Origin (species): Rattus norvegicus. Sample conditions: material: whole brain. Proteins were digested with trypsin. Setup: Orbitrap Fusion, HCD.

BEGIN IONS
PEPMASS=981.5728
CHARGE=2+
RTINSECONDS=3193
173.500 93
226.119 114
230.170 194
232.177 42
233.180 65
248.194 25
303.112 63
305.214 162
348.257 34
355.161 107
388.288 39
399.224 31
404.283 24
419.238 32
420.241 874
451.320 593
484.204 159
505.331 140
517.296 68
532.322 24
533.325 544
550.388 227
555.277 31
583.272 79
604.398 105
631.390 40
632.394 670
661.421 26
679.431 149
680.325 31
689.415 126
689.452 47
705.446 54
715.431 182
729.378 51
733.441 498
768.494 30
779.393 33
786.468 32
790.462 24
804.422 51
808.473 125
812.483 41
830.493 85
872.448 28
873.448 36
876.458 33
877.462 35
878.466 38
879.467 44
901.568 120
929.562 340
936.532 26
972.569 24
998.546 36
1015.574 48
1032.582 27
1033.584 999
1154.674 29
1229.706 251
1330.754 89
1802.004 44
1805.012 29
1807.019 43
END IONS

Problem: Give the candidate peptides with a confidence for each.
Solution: (+304.21)-DIVTPVPQEEVK(+304.21)
Match probability: 0.99
Other possibilities: none close

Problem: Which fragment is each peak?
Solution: y6 = 1033.584; b1 = 420.241; b3 = 632.394; y1 = 451.320; b2 = 533.325; b4 = 733.441; b6 = 929.562; y8 = 1229.706; y2 = 550.388; b4-H2O = 715.431; whole tag = 305.214; internal PQEE = 484.204; y3 = 679.431; a2 = 505.331; y4 = 808.473; a6 = 901.568; internal PQ = 226.119; internal PQE = 355.161; a3 = 604.398; y9 = 1330.754; b5 = 830.493; internal PQEEV = 583.272; y6++ = 517.296; a4 = 705.446; y6-H2O = 1015.574; b5-H2O = 812.483; internal PVPQEE = 680.325; b8 = 1154.674; y5 = 936.532; y3-H2O = 661.421; y4-H2O = 790.462; p-H2O++ = 972.569

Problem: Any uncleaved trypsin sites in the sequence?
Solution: None.

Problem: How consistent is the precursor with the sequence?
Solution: Expected m/z 981.5738; deviation -1.0 ppm.